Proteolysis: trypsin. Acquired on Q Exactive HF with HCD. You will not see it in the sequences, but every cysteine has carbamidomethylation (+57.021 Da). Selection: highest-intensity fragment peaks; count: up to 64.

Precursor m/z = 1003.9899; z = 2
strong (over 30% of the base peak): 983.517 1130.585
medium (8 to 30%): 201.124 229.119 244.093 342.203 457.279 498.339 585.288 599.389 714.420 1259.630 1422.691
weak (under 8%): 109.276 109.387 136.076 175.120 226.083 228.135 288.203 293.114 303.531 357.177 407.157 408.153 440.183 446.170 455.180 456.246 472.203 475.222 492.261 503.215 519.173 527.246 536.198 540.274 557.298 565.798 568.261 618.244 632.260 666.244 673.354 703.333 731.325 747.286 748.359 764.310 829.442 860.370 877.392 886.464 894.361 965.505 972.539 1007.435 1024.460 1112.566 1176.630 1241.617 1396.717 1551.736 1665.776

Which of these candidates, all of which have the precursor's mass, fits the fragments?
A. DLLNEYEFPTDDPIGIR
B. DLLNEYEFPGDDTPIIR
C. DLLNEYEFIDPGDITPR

Candidate B, DLLNEYEFPGDDTPIIR. Ion matches (b and y): 18 for A, 22 for B and 16 for C.

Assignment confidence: near certain
Peak assignments: 983.517 [y(9)+] | 1130.585 [y(10)+] | 1259.630 [y(11)+] | 229.119 [b(2)+] | 1422.691 [y(12)+] | 599.389 [y(5)+] | 585.288 [b(5)+] | 244.093 [internal-NE] | 498.339 [y(4)+] | 201.124 [a(2)+] | 342.203 [b(3)+] | 714.420 [y(6)+] | 886.464 [y(8)+] | 175.120 [y(1)+] | 357.177 [internal-LNE] | 407.157 [internal-NEY] | 228.135 [internal-LN] | 860.370 [b(7)-NH3+] | 568.261 [b(5)-NH3+] | 536.198 [internal-NEYE] | 456.246 [b(4)+] | 1551.736 [y(13)+] | 1665.776 [y(14)+] | 136.076 [imm. Y] | 1241.617 [y(11)-H2O+] | 748.359 [b(6)+] | 877.392 [b(7)+] | 703.333 [y(12)-NH3++] | 731.325 [b(6)-NH3+] | 1007.435 [b(8)-NH3+] | 1024.460 [b(8)+] | 293.114 [internal-EY] | 288.203 [y(2)+] | 965.505 [y(9)-H2O+] | 557.298 [a(5)+] | 226.083 [internal-NE-H2O] | 492.261 [y(9)++] | 829.442 [y(7)+] | 565.798 [y(10)++] | 1112.566 [y(10)-H2O+] | 440.183 [internal-YEF]